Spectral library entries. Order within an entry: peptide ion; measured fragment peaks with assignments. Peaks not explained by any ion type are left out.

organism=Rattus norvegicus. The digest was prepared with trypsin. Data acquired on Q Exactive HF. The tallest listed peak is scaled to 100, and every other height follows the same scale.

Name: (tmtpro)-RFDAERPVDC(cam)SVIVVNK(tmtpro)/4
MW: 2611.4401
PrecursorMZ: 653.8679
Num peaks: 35
120.081 7 imm F
185.165 2 int. VI-CO
213.160 2 int. VI
305.215 7 whole tag
451.320 18 y1
548.337 4 y2-NH3
565.363 38 y2
647.405 3 y3-NH3
664.432 26 y3
723.411 9 b3
763.501 11 y4
876.584 3 y5
923.492 2 b5
1062.565 1 b6-NH3
1079.592 3 b6
1373.715 6 b9-NH3
1390.741 36 b9
1533.742 2 b10-NH3
1550.769 6 b10
1609.808 27 a11
1619.788 24 b11-H2O
1637.802 55 b11
1708.876 89 a12
1718.854 18 b12-H2O
1736.871 100 b12
1821.960 39 a13
1831.933 7 b13-H2O
1849.956 77 b13
1890.045 1 y14
1921.030 15 a14
1932.006 2 b14-NH3
1949.025 25 b14
2020.096 2 a15
2048.094 3 b15
2162.127 4 b16
Match probability: 99%